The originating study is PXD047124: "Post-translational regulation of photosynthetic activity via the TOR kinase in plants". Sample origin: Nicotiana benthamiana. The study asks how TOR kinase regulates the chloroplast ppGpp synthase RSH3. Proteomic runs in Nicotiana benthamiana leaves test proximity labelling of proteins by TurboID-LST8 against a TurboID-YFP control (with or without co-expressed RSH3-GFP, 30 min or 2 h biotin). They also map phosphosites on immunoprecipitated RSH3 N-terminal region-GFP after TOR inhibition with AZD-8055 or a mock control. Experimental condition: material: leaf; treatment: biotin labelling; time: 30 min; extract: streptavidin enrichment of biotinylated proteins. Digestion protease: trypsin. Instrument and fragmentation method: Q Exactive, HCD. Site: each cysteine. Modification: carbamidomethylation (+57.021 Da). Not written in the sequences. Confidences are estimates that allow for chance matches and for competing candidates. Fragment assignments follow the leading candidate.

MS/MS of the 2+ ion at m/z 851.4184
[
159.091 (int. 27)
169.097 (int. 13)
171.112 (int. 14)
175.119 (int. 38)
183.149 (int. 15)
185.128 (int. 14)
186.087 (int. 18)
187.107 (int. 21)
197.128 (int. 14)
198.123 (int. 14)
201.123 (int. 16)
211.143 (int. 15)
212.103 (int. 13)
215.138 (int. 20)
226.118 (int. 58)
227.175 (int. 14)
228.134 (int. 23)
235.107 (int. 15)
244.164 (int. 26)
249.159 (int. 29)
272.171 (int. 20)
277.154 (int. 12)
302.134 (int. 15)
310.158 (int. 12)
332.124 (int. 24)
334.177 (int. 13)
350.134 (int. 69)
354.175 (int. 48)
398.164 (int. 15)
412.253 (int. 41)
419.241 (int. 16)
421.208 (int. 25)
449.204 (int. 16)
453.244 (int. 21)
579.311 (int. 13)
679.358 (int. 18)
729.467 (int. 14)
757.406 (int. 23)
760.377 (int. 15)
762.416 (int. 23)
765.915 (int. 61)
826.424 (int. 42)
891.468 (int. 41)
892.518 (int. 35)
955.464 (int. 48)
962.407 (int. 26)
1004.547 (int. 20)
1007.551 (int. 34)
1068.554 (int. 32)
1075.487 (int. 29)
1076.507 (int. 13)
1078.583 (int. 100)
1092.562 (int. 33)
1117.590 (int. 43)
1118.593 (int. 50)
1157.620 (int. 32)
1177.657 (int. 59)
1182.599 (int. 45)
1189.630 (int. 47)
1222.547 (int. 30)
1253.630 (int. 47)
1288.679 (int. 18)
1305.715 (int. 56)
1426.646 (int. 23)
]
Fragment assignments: b3 (350.134) | y9-CH4SO (1118.593) | y7 (955.464) | y10-CH4SO (1189.630) | y10 (1253.630) | y9 (1182.599) | y6 (826.424) | y7-CH4SO (891.468) | y1 (175.119) | y8 (1068.554) | a4 (421.208) | b3-H2O (332.124) | y2 (272.171) | y8-CH4SO (1004.547) | y5 (679.358) | y3 (419.241) | b4 (449.204) | internal SDV (302.134) | b2 (235.107)
Match: FSDVANLEFLM[Oxidation]FPR (very strong)
Modified residues: oxidation on M11 | Chemical formula: C79H116N18O22S | Precursor error: -0.6 ppm | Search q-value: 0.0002 | Observed mass: 1700.822 Da | Order not fixed by the main ion series: F1-S2, L10-M11
Probable co-eluting peptide: ATPQQVADYTLNLLR (2+), giving y7 (892.518) | y8 (1007.551) | y9 (1078.583) | y10 (1177.657) | y11 (1305.715)